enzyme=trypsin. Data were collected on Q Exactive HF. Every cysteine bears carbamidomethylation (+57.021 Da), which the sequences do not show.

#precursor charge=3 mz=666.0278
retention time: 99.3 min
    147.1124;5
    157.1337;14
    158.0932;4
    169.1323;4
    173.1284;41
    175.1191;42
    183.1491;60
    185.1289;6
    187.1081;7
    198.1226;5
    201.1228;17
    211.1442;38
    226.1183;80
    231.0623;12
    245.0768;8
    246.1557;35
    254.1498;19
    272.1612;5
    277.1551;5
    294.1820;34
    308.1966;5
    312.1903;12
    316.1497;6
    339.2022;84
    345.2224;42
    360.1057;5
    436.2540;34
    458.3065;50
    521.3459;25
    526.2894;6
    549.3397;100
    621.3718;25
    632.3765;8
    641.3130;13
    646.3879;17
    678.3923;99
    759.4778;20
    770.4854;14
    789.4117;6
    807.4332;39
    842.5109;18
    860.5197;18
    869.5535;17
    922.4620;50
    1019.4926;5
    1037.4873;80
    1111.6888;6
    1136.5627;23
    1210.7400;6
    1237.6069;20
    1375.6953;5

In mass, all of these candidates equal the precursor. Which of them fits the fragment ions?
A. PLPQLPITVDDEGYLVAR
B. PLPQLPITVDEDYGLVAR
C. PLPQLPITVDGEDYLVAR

Best fit: A
Tally of matched b and y ions: 19 for A, 16 for B and 17 for C.

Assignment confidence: near certain, 99%
Labelled peaks: {"175.1191": "y1", "246.1557": "y2", "345.2224": "y3", "458.3065": "y4", "621.3718": "y5", "678.3923": "y6", "807.4332": "y7", "922.4620": "y8", "1037.4873": "y9", "1136.5627": "y10", "1237.6069": "y11", "211.1442": "b2", "308.1966": "b3", "436.2540": "b4", "549.3397": "b5", "646.3879": "b6", "759.4778": "b7", "860.5197": "b8", "1375.6953": "b13", "158.0932": "y1-NH3", "842.5109": "b8-H2O", "183.1491": "a2", "521.3459": "a5", "173.1284": "int TV-CO", "198.1226": "int PQ-CO", "201.1228": "int TV", "226.1183": "int PQ", "231.0623": "int DD", "245.0768": "int DE", "277.1551": "int YL", "294.1820": "int PIT-H2O", "312.1903": "int PIT", "316.1497": "int TVD", "339.2022": "int LPQ", "360.1057": "int DDE", "526.2894": "int PITVD", "641.3130": "int PITVDD"}